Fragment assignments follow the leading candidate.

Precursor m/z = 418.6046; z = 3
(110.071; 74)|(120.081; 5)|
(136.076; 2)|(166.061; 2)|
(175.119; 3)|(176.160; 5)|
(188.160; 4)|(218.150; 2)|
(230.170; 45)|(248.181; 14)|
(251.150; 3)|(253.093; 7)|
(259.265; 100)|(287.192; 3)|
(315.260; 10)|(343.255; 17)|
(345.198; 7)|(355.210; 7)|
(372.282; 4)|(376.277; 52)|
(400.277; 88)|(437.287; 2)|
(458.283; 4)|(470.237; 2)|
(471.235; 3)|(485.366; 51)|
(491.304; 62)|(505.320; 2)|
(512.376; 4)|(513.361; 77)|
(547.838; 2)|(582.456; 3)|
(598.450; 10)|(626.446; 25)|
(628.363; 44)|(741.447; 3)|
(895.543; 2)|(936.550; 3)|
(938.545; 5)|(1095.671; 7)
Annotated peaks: 376.277 -> y1 +K(tmt); 491.304 -> y2 +D; 628.363 -> y3 +H; 741.447 -> y4 +L; 343.255 -> b1 +(tmt)-L; 400.277 -> b2 +G; 513.361 -> b3 +I; 626.446 -> b4 +L; 315.260 -> a1; 372.282 -> a2; 485.366 -> a3; 598.450 -> a4; 251.150 -> int. LH; 253.093 -> int. HD; 110.071 -> imm(H); 230.170 -> intact tag
Peptide matches:
* (tmt)-LGILHDK(tmt) 0.99
Calculated mass: 1252.7909 Da
Backbone bonds with an ion: 6 of 6
From protein: Probable licABCH operon regulator (licR, P46321)
Residues whose order the peaks leave open: none

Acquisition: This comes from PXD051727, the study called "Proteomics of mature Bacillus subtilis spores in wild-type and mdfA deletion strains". The sample derives from Bacillus subtilis PY79. Recorded for this sample: strain: PY79; material: mature spores; extract: high pH reversed-phase peptide fraction; fraction: 6. The digest was prepared with trypsin. Data were collected on Orbitrap Fusion.